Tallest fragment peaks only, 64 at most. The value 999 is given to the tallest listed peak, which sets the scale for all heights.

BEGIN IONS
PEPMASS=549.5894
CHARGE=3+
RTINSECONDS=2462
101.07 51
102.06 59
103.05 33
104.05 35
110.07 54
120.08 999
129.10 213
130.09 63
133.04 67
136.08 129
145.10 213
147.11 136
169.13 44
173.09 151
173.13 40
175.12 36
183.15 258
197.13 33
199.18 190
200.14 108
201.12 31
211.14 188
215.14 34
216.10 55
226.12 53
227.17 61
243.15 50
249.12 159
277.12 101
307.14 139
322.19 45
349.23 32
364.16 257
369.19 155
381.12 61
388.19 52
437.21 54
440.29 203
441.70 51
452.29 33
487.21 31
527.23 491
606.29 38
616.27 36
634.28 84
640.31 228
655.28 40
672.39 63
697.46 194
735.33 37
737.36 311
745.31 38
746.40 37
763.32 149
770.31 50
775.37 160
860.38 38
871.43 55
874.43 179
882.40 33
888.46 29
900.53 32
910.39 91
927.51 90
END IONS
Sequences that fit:
- FENKDEFPLYGC(cam)K, 99%
Modifications: carbamidomethylation on C12 | Molecular formula: C75H107N17O23S | Mass error: +1.0 ppm | Cleavages seen: 9 of 12 | Neutral mass: 1645.746 Da | Order taken from the database: F1-E2, N3-D5
Matched peaks: 102.06: imm(E), 120.08: imm(F), 129.10: y1-H2O, 130.09: y1-NH3, 133.04: imm(C(cam)), 136.08: imm(Y), 147.11: y1, 183.15: int. PL-CO, 211.14: int. PL, 243.15: int. NK, 249.12: a2, 277.12: b2, 307.14: y2, 364.16: y3, 369.19: y6^2, 381.12: int. YGC(cam), 487.21: int. ENKD, 527.23: y4, 606.29: a5, 616.27: b5-H2O, 634.28: b5, 640.31: y5, 735.33: a6, 737.36: y6, 745.31: b6-H2O, 763.32: b6, 882.40: a7, 910.39: b7

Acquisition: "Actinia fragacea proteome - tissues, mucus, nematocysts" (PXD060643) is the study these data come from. In terms of species, the sample is from Actinia fragacea. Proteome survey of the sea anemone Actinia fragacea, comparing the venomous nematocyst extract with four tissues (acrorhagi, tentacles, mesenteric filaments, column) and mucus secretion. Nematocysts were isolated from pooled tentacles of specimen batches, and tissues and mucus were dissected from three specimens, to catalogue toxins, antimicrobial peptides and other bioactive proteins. Enzyme: trypsin. The mass spectrometer used for acquisition was Q Exactive HF.